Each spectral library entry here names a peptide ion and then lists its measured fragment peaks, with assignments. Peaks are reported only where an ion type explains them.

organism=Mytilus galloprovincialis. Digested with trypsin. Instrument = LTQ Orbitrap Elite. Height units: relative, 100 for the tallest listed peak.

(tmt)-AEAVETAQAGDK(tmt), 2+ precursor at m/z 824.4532
• <230.171, 100> tag ion
• <273.213, 13> a(1)
• <300.156, 4> internal EAV
• <301.208, 26> b(1)
• <376.276, 37> y(1)
• <402.256, 12> a(2)
• <430.250, 47> b(2)
• <473.294, 14> a(3)
• <501.288, 40> b(3)
• <548.325, 13> y(3)
• <572.362, 8> a(4)
• <600.356, 20> b(4)
• <619.363, 20> y(4)
• <701.405, 6> a(5)
• <729.399, 34> b(5)
• <747.418, 10> y(5)
• <818.462, 6> y(6)
• <830.448, 21> b(6)
• <901.481, 14> b(7)
• <919.503, 9> y(7)
• <1029.537, 12> b(8)
• <1048.546, 7> y(8)
How sure: 99%

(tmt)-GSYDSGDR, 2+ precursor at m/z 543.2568
• <112.087, 11> imm R-NH3
• <136.076, 23> imm Y
• <158.093, 28> y(1)-NH3
• <175.119, 100> y(1)
• <230.171, 48> tag ion
• <260.088, 7> internal DSG
• <273.120, 14> y(2)-NH3
• <287.192, 12> b(1)
• <330.141, 14> y(3)-NH3
• <346.230, 10> a(2)
• <347.167, 7> y(3)
• <366.128, 6> internal SYD
• <374.224, 22> b(2)
• <416.189, 6> y(4)-H2O
• <417.172, 11> y(4)-NH3
• <434.200, 88> y(4)
• <509.292, 10> a(3)
• <532.201, 7> y(5)-NH3
• <537.288, 24> b(3)
• <549.228, 8> y(5)
• <652.315, 75> b(4)
• <711.351, 7> a(5)
• <739.344, 9> b(5)
• <796.369, 9> b(6)
• <799.323, 7> y(7)
• <911.398, 9> b(7)
How sure: 99%